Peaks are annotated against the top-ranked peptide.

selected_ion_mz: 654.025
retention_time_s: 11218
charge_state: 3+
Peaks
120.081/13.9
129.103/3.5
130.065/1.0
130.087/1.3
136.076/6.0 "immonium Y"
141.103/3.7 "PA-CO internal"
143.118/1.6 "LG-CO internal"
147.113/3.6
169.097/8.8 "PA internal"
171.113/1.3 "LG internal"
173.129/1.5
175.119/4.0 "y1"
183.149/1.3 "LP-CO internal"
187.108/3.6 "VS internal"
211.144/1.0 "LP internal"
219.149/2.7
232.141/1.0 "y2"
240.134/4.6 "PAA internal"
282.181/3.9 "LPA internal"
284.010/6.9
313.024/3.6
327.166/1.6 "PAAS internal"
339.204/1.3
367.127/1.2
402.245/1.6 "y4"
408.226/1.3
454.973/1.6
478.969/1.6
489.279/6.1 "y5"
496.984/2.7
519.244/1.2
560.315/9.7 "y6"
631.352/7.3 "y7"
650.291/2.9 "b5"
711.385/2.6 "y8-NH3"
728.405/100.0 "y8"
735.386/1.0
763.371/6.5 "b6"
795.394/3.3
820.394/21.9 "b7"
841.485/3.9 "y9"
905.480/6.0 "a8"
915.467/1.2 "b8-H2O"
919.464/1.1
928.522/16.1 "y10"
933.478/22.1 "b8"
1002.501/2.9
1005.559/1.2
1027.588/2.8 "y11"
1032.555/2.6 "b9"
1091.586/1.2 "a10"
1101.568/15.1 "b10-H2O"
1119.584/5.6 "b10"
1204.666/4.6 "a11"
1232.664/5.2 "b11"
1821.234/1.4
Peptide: ERNSYLGLVSLPAASVAGR - secure, 99%
Modifications: none
Theoretical neutral mass: 1959.0538 Da
Protein's organism: Homo sapiens
Precursor neutral mass: 1959.053 Da

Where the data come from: Origin (species): Homo sapiens. Digested with trypsin. Fragmentation used: HCD.